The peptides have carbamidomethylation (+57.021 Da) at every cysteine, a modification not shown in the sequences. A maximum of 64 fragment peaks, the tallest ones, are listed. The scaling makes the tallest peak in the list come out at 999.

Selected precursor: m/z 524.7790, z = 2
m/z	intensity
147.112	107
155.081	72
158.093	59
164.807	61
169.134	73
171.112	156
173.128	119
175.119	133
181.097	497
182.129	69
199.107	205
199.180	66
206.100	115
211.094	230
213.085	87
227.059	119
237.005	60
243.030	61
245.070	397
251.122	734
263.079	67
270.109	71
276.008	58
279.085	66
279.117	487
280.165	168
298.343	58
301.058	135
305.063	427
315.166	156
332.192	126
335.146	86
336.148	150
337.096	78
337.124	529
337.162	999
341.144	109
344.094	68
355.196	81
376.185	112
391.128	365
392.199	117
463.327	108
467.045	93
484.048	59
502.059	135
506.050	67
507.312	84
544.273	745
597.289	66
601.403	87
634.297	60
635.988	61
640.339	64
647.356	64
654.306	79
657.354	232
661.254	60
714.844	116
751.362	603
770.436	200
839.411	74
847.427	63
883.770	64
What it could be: {"MFILPDQGK": "98%"}
Modified residues: none; Elemental formula: C48H77N11O13S; Precursor mass error: +1.1 ppm; Share of listed intensity explained: 27%; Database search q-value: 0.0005; Residues the ladder does not order: M1-F2, P5-D6, Q7-G8
Ion assignments: y1 147.112, a2 251.122, b2 279.117, y3-NH3 315.166, y3 332.192, internal PDQ 341.144, b3 392.199, y5 544.273, y6 657.354, y7 770.436

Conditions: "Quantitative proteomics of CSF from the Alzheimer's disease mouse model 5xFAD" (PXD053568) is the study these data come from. The sample was prepared from Mus musculus. The sample: material: cerebrospinal fluid. Digest: trypsin. Note that the data were acquired on Q Exactive HF with HCD fragmentation.